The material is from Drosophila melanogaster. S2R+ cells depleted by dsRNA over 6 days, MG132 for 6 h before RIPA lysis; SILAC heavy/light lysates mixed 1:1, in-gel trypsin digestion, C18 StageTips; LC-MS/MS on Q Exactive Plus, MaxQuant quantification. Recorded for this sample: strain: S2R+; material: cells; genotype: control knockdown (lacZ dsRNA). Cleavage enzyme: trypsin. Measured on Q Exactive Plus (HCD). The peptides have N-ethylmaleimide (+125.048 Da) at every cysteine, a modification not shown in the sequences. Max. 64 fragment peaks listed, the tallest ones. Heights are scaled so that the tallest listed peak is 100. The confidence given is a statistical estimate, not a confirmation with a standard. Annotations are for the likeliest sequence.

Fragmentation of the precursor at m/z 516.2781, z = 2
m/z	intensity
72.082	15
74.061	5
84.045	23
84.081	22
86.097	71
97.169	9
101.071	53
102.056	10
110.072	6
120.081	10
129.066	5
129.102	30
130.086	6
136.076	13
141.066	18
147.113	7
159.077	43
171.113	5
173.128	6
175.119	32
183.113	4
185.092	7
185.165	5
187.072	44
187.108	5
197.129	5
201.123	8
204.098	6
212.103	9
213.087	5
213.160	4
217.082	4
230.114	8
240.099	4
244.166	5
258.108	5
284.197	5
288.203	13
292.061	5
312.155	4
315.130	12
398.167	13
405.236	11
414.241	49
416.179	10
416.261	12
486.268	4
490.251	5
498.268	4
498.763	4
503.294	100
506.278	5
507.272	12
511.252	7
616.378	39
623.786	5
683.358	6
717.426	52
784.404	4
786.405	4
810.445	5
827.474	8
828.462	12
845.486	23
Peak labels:
175.119 → y1
288.203 → y2
416.261 → y3
503.294 → y4
616.378 → y5
717.426 → y6
845.486 → y7
187.072 → b2
315.130 → b3
416.179 → b4
486.268 → y4-17
827.474 → y7-18
828.462 → y7-17
414.241 → y7-18^2+
398.167 → b4-18
511.252 → b5-18
159.077 → a2
507.272 → precursor-18^2+
173.128 → internal-IS-28
183.113 → internal-IS-18
201.123 → internal-IS
212.103 → internal-QT-18
230.114 → internal-QT
240.099 → internal-EQ-18
258.108 → internal-EQ
74.061 → immonium T
84.045 → immonium E-18
86.097 → immonium L/I
101.071 → immonium Q
102.056 → immonium E
Possible sequences:
- GEQTISQLR (99%)
PTMs: none | Formula: C42H74N14O16 | Theoretical neutral mass: 1030.5407 Da | Explained intensity: 73% | Backbone bonds with an ion: 7 of 8 | Measured neutral mass: 1030.542 Da | Residues the ladder does not order: G1-E2